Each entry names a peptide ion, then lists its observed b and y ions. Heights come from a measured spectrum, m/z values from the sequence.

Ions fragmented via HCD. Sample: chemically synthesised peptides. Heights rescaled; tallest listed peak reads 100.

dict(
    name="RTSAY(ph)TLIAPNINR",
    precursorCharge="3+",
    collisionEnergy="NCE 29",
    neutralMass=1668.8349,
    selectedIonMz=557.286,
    masses=[175.119, 289.162, 307.174, 330.131, 342.693, 380.655, 402.246, 437.197, 493.739, 516.289, 613.342, 659.255, 684.379, 760.303, 797.463, 873.387, 986.471, 1057.508],
    heights=[2, 2, 48, 2, 16, 10, 6, 8, 3, 12, 100, 8, 53, 36, 24, 72, 20, 13],
    ann=["y1", "y2", "y5^2+", "b5^2+", "y6^2+", "b6^2+", "y3", "b7^2+", "b8^2+", "y4", "y5", "b5", "y6", "b6", "y7", "b7", "b8", "b9"]
)

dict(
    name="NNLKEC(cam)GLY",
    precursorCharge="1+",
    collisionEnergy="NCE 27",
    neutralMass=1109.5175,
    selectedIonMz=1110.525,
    masses=[229.093, 342.177, 470.272, 512.217, 599.315, 759.345, 769.355, 816.367, 882.439, 929.451, 996.482],
    heights=[66, 76, 21, 6, 89, 58, 70, 27, 30, 100, 8],
    ann=["b2", "b3", "b4", "y4", "b5", "b6", "y6", "b7", "y7", "b8", "y8"]
)

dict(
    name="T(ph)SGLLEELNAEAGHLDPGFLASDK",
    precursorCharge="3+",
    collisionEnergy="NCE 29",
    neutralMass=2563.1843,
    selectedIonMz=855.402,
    masses=[147.113, 262.140, 269.053, 326.075, 349.172, 420.209, 533.293, 600.306, 628.817, 664.336, 680.361, 728.857, 764.376, 821.397, 834.436, 877.939, 942.460, 949.463, 1006.982, 1062.547, 1063.524, 1120.066, 1148.576, 1192.092, 1199.605, 1256.627, 1327.664],
    heights=[18, 7, 7, 8, 13, 14, 10, 9, 5, 12, 3, 8, 15, 33, 100, 29, 47, 23, 76, 17, 69, 43, 10, 8, 9, 9, 7],
    ann=["y1", "y2", "b2", "b3", "y3", "y4", "y5", "y11^2+", "y12^2+", "y13^2+", "y6", "y14^2+", "y15^2+", "y16^2+", "y8", "y17^2+", "y18^2+", "y9", "y19^2+", "y10", "y20^2+", "y21^2+", "y22^2+", "y23^2+", "y11", "y12", "y13"]
)

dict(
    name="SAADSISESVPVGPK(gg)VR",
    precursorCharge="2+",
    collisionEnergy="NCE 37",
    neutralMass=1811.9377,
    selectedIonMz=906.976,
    masses=[159.076, 175.119, 230.114, 274.187, 345.140, 432.173, 545.257, 613.378, 670.399, 769.468, 866.521, 965.589, 1052.621, 1181.664, 1268.696, 1381.780, 1468.812, 1583.839],
    heights=[11, 6, 4, 1, 8, 6, 3, 5, 15, 4, 100, 10, 21, 11, 36, 5, 3, 2],
    ann=["b2", "y1", "b3", "y2", "b4", "b5", "b6", "y4", "y5", "y6", "y7", "y8", "y9", "y10", "y11", "y12", "y13", "y14"]
)